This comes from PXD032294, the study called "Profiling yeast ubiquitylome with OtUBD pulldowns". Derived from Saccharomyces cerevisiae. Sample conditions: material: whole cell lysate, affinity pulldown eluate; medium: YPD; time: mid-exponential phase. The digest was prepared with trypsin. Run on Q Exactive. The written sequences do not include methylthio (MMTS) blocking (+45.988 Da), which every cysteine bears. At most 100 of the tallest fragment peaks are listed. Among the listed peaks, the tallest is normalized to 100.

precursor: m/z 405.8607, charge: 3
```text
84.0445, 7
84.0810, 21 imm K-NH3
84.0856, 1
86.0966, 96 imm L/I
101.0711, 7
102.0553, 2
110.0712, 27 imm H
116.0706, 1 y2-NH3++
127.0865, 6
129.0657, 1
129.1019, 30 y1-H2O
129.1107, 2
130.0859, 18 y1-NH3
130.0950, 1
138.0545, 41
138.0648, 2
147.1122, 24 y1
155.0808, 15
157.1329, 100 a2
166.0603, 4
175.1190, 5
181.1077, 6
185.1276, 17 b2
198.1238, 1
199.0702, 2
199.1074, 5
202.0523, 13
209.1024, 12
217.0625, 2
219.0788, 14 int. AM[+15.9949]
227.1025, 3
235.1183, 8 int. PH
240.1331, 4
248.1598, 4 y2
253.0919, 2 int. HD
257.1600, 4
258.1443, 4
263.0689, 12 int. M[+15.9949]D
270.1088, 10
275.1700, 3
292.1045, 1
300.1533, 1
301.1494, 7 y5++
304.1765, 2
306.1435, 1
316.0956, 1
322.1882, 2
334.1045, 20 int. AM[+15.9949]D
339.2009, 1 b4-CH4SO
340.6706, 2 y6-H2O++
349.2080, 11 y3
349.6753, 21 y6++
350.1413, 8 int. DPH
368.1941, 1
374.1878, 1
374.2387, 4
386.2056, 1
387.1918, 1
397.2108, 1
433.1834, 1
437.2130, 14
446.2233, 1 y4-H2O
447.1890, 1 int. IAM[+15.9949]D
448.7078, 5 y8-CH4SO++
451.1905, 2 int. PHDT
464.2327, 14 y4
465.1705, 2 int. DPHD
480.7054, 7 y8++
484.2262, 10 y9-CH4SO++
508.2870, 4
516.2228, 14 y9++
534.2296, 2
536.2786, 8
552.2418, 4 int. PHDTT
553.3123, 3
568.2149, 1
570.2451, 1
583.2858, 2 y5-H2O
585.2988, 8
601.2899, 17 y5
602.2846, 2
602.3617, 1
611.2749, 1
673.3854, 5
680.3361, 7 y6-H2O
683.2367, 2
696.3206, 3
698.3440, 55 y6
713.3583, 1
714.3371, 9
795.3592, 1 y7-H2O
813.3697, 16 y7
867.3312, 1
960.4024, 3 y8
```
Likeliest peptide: AIAM[+15.9949]DPHDTTK [0.99]
Modified residues: oxidation on M4; Formula: C50H82N14O19S; Backbone bonds with an ion: 9 of 10; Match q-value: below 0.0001; Source protein: NADH-cytochrome b5 reductase 1 (CBR1, P38626); Residues: 167-177; Species: Saccharomyces cerevisiae; Neutral mass: 1214.560 Da; Order not fixed by the main ion series: A1-I2
Probably co-isolated: HALDVQK (2+, m/z 405.73): b2 209.1024, y2 275.1700, b3 322.1882, y3 374.2387, b4 437.2130, b5 536.2786, y6 673.3854